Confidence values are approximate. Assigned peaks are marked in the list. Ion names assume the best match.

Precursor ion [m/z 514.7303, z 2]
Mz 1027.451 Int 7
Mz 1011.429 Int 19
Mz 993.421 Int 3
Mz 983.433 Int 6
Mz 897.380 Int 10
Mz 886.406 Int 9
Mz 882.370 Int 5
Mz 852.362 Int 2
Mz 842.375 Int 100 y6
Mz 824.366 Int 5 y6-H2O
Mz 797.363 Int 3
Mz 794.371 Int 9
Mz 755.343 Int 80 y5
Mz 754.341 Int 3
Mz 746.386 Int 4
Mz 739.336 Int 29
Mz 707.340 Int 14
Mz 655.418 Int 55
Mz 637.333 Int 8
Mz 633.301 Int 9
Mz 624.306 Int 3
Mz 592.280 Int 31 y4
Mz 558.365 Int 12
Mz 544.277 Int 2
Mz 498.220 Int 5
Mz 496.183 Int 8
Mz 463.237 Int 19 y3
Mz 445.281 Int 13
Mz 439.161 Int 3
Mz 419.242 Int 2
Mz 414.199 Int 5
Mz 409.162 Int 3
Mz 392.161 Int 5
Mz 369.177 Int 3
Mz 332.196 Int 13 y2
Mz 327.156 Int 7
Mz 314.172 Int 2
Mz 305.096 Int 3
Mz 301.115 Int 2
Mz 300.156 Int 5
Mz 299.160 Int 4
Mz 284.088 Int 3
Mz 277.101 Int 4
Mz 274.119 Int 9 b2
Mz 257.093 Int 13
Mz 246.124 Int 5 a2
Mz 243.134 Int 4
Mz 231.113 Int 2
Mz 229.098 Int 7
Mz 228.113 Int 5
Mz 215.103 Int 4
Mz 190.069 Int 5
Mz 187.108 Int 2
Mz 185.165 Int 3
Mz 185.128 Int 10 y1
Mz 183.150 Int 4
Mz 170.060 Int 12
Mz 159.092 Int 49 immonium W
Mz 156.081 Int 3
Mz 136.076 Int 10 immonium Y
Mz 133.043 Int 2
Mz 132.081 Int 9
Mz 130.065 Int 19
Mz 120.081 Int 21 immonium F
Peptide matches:
1) WSYEMFR(+10.01), 0.99
Formula: C42[13C]6H63N7[15N]4O12S | Intensity explained: 48% | Cleavages seen: 6 of 6 | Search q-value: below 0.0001 | From protein: Acetyl-CoA carboxylase 1 (ACACA, Q13085) | Residues: 140-146 | Observed mass: 1027.446 Da | Residues the ladder does not order: none

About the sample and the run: The sample was prepared from Homo sapiens. The sample: strain: Jurkat T cells with heavy-labelled Raji B cells; material: PD-1-OST affinity-purified complexes from cell lysate; extract: Strep-Tactin affinity purification. Digestion protease: trypsin. Measured on Orbitrap Fusion Lumos. The peak lists were processed by MaxQuant, which moves fragments of known charge to their 1+ m/z.